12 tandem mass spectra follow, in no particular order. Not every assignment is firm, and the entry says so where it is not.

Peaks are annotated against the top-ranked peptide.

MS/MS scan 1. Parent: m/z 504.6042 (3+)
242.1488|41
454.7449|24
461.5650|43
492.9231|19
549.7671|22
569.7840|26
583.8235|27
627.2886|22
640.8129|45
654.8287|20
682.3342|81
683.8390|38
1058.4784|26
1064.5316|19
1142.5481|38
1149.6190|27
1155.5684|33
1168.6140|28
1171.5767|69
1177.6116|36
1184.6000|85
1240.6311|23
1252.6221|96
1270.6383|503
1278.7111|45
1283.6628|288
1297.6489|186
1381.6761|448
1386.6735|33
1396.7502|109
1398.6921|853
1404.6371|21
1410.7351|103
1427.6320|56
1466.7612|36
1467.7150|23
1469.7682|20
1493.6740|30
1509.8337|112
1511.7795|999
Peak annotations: no assignments
Proposed peptide: unknown

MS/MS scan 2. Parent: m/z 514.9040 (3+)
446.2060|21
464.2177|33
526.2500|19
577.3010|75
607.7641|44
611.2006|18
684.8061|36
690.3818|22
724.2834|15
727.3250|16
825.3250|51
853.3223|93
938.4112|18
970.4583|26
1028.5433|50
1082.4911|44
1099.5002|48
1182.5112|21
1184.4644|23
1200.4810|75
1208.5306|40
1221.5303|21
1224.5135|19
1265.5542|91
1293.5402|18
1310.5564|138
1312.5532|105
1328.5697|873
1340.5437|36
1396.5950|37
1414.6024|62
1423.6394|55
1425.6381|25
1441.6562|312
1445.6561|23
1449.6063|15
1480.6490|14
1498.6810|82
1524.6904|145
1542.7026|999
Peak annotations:
446.2060  y4-H2O
464.2177  y4
577.3010  y5
607.7641  y10++
611.2006  b5
690.3818  y6
724.2834  b6
825.3250  a7
853.3223  b7
1208.5306  b10
1265.5542  b11
1310.5564  y11-H2O
1328.5697  y11
1396.5950  b12
1423.6394  y12-H2O
1441.6562  y12
1542.7026  precursor
Proposed peptide: TLNDELEIIEGMK plus a calcium ion in place of two protons (+37.947 Da), site not determined
Certainty: very likely

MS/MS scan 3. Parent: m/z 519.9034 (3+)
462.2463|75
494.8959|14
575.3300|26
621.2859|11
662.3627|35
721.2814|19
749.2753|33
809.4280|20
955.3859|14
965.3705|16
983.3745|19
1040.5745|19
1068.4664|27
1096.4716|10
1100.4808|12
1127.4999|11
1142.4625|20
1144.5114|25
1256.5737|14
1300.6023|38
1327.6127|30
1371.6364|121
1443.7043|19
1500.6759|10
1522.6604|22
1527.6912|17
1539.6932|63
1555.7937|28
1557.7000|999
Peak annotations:
462.2463  y3
575.3300  y4
662.3627  y5
721.2814  a8
749.2753  b8
809.4280  y6
955.3859  a10
965.3705  b10-H2O
983.3745  b10
1068.4664  a11
1096.4716  b11
1144.5114  y9
1300.6023  y11
1371.6364  y12
1500.6759  y13
1557.7000  precursor
Proposed peptide: GEAGVPAEFSIWTR, carrying a calcium ion in place of two protons (+37.947 Da) at an undetermined site
Certainty: very likely

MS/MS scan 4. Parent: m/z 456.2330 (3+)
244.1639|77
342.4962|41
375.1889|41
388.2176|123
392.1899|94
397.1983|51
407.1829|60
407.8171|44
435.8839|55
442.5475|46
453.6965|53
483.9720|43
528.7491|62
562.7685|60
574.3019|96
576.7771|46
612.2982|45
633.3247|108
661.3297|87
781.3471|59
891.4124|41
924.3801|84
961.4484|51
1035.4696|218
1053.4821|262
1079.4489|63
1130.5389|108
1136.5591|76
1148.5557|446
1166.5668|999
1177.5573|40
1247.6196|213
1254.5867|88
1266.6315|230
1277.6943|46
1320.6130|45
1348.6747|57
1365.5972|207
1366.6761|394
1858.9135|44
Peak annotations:
244.1639  y2
388.2176  y4
574.3019  y5
633.3247  y11++
661.3297  y6
1035.4696  y9-H2O
1053.4821  y9
1148.5557  y10-H2O
1166.5668  y10
1247.6196  y11-H2O
Proposed peptide: TVIIEQSWGSPK with a sodium ion in place of a proton (+21.982 Da) (unlocalised)
Certainty: very likely

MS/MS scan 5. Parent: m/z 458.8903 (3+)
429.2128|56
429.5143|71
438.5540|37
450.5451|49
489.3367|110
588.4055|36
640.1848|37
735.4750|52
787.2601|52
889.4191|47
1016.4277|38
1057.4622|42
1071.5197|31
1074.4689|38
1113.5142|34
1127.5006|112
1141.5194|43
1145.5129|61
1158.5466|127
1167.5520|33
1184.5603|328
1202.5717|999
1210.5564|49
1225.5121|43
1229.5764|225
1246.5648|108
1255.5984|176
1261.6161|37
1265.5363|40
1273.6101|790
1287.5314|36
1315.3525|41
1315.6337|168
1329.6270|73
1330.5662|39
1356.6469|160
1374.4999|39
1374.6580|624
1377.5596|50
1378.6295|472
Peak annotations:
489.3367  y4
588.4055  y5
640.1848  b6
735.4750  y6
787.2601  b7
1113.5142  y9-H2O
1184.5603  y10-H2O
1202.5717  y10
1210.5564  b11-H2O
1255.5984  y11-H2O
1273.6101  y11
1374.6580  precursor
Proposed peptide: TAAENDFVTLKK with a calcium ion in place of two protons (+37.947 Da); the site is not settled
Certainty: toss-up

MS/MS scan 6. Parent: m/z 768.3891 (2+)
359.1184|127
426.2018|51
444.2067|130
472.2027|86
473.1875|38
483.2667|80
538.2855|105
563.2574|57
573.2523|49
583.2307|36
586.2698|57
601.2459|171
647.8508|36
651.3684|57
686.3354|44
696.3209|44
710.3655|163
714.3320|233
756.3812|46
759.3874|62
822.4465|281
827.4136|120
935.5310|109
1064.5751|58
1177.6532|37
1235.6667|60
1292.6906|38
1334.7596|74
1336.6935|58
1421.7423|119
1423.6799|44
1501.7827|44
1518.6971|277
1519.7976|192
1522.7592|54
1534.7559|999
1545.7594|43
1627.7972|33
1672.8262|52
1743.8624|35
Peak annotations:
359.1184  b4
444.2067  a5
472.2027  b5
473.1875  int DDIE
483.2667  y4
563.2574  int PEAQH
573.2523  a6
583.2307  b6-H2O
601.2459  b6
686.3354  b13-H2O++
696.3209  b7-H2O
714.3320  b7
759.3874  precursor-H2O++
822.4465  y7
827.4136  b8
935.5310  y8
1064.5751  y9
1177.6532  y10
1292.6906  y11
Proposed peptide: GADDIELLPEAQHK
Certainty: near certain
Elemental formula: C66H106N18O24; Calculated monoisotopic mass: 1534.7627 Da; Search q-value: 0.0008; Peptide ends: one end was not made by the enzyme; Residues whose order the peaks leave open: G1-D3, P9-E10, A11-K14

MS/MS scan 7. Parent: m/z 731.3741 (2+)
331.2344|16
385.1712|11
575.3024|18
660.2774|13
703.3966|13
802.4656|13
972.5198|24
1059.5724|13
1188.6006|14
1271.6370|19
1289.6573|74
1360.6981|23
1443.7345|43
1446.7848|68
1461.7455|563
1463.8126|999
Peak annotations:
331.2344  y3
385.1712  b4-H2O
575.3024  y5
660.2774  b6
703.3966  y6
802.4656  y7
1059.5724  y9
1188.6006  y10
1271.6370  y11-H2O
1289.6573  y11
1360.6981  y12
1461.7455  precursor
Proposed peptide: TATEQEVKEDIAK
Certainty: very likely
Elemental formula: C61H104N16O25; Calculated monoisotopic mass: 1460.7359 Da; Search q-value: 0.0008; Peptide ends: one end was not made by the enzyme; Residues whose order the peaks leave open: Q5-E6, E9-D10, I11-K13

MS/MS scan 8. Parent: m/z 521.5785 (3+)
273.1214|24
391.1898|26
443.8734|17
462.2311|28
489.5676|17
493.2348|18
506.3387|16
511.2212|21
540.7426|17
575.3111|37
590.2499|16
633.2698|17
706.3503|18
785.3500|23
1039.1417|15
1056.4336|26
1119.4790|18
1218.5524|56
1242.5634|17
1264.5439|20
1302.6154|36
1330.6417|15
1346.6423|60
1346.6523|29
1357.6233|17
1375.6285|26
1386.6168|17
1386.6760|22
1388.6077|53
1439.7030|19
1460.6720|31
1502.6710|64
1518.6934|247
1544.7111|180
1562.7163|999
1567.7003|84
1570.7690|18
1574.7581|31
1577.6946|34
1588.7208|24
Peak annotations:
273.1214  y2-NH3
391.1898  y3
462.2311  y4
575.3111  y5
706.3503  y6
1119.4790  y9
1218.5524  y10
1346.6423  y11
1388.6077  b12
1562.7163  precursor
Proposed peptide: TDKVFEVMLATDR with a calcium ion in place of two protons (+37.947 Da) (unlocalised)
Certainty: toss-up

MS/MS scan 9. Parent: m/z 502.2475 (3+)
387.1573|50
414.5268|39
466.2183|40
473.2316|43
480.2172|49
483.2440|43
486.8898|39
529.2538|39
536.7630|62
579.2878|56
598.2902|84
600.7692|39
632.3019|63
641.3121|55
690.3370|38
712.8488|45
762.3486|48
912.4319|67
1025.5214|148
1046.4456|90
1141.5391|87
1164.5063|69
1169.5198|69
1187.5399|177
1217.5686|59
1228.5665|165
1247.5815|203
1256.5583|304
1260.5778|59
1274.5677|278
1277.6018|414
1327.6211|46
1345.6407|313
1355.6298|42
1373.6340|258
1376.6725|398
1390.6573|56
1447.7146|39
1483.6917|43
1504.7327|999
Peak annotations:
480.2172  b5
483.2440  y13+++
579.2878  b6
1025.5214  y9
1169.5198  b11-H2O
1187.5399  b11
1256.5583  b12-H2O
1260.5778  y11-NH3
1274.5677  b12
1277.6018  y11
1345.6407  a13
1355.6298  b13-H2O
1373.6340  b13
1376.6725  y12
1447.7146  y13
1504.7327  precursor
Proposed peptide: GAVHDVKDVLDSVL, carrying a calcium ion in place of two protons (+37.947 Da) at an undetermined site
Certainty: very likely

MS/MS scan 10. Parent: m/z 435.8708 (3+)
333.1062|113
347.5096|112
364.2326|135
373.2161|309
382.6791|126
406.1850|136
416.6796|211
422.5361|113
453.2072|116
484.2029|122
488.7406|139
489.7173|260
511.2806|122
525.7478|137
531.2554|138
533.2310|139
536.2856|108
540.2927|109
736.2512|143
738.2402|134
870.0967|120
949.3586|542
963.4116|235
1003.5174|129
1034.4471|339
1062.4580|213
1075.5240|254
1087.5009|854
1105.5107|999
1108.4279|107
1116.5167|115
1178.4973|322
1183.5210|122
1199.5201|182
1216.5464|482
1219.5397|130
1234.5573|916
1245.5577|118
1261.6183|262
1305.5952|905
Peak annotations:
484.2029  b5
736.2512  b7
949.3586  b9
1034.4471  a10
1062.4580  b10
1087.5009  y10-H2O
1105.5107  y10
1216.5464  y11-H2O
1234.5573  y11
1305.5952  precursor
Proposed peptide: AEGPEVDVNLPK + a calcium ion in place of two protons (+37.947 Da) (site open)
Certainty: very likely

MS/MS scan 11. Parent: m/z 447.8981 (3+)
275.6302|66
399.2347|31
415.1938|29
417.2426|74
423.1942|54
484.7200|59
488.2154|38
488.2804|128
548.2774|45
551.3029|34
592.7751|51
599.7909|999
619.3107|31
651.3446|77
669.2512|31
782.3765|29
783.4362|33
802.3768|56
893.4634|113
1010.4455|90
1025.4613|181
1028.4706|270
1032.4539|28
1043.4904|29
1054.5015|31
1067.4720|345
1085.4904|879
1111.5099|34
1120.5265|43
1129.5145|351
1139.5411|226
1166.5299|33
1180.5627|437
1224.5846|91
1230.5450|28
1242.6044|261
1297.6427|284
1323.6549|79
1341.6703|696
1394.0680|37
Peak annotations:
399.2347  y3-H2O
417.2426  y3
488.2804  y4
651.3446  y5
1010.4455  y8-H2O
1028.4706  y8
1054.5015  b9
1111.5099  y9-H2O
1129.5145  y9
1224.5846  y10-H2O
1242.6044  y10
1341.6703  precursor
Proposed peptide: VLTPELYAELR plus a potassium ion in place of a proton (+37.956 Da), site not determined
Certainty: very likely

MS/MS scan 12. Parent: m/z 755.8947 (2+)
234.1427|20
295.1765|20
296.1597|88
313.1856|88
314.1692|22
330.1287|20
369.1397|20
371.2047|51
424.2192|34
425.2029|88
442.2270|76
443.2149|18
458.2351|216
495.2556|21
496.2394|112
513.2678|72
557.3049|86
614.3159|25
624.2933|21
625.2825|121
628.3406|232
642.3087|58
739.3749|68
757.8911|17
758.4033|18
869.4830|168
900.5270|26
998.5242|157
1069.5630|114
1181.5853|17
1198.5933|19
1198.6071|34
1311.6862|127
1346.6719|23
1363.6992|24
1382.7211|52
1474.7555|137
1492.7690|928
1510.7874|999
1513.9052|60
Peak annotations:
234.1427  y2
295.1765  b3-H2O
296.1597  b3-NH3
313.1856  b3
314.1692  int ALE
330.1287  int EAE
371.2047  y3
424.2192  b4-H2O
425.2029  b4-NH3
442.2270  b4
443.2149  int LEAE
458.2351  y4
495.2556  b5-H2O
496.2394  b5-NH3
513.2678  b5
557.3049  y5
614.3159  a6
624.2933  b6-H2O
625.2825  b6-NH3
628.3406  y6
642.3087  b6
739.3749  y7-NH3
869.4830  y8
998.5242  y9
1069.5630  y10
1181.5853  y11-NH3
1198.6071  y11
1311.6862  y12
1346.6719  b13-H2O
1382.7211  y13
1510.7874  precursor
Proposed peptide: QALEAELQAVSHSK
Certainty: near certain
Elemental formula: C64H107N19O23; Calculated monoisotopic mass: 1509.7787 Da; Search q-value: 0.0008; Peptide ends: one end was not made by the enzyme; Residues whose order the peaks leave open: L7-Q8, S13-K14

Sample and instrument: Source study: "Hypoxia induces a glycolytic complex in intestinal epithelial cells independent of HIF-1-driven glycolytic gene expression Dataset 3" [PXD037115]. Biological source: Homo sapiens. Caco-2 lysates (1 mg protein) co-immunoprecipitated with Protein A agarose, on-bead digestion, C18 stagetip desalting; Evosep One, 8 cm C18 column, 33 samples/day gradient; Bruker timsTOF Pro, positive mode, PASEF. Digestion was done with trypsin. The peak lists were processed by MaxQuant, which moves fragments of known charge to their 1+ m/z.